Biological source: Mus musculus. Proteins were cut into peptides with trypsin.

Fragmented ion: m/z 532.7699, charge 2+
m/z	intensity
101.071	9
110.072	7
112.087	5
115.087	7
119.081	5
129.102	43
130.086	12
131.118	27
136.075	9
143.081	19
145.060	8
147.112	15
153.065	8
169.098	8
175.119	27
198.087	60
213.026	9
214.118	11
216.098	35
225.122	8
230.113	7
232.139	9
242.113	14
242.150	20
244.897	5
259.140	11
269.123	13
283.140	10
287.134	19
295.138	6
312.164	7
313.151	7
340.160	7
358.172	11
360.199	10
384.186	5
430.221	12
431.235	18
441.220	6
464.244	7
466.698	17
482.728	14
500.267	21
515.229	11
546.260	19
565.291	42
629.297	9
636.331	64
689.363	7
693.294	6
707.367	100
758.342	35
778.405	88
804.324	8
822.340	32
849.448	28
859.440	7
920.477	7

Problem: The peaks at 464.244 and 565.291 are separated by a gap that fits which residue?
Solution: gap=101.047; residue=threonine (T); residue mass=101.048

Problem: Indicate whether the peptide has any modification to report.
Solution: No modification to report.

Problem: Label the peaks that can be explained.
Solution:
* 175.119 = y1 +R
* 464.244 = y4 +TST
* 565.291 = y5 +T
* 636.331 = y6 +A
* 707.367 = y7 +A
* 778.405 = y8 +A
* 849.448 = y9 +A
* 920.477 = y10 +A
* 145.060 = b2 +GS
* 216.098 = b3 +A
* 287.134 = b4 +A
* 358.172 = b5 +A
* 259.140 = y2-NH3
* 689.363 = y7-H2O
* 198.087 = b3-H2O
* 269.123 = b4-H2O
* 340.160 = b5-H2O
* 115.087 = int(AA-CO)
* 143.081 = int(AA)
* 214.118 = int(AAA)
* 230.113 = int(SAA)
* 112.087 = immonium R-NH3

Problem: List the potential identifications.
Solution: GSAAAAATTSTR
Estimated confidence: near certain, 99%
Also possible: nothing close

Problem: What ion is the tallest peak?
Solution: m/z 707.367 = y7; the last 7 residues (AATTSTR), charge 1+.

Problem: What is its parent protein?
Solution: NEDD4 family-interacting protein 2 (Ndfip2, Q91ZP6), residues 37 to 48.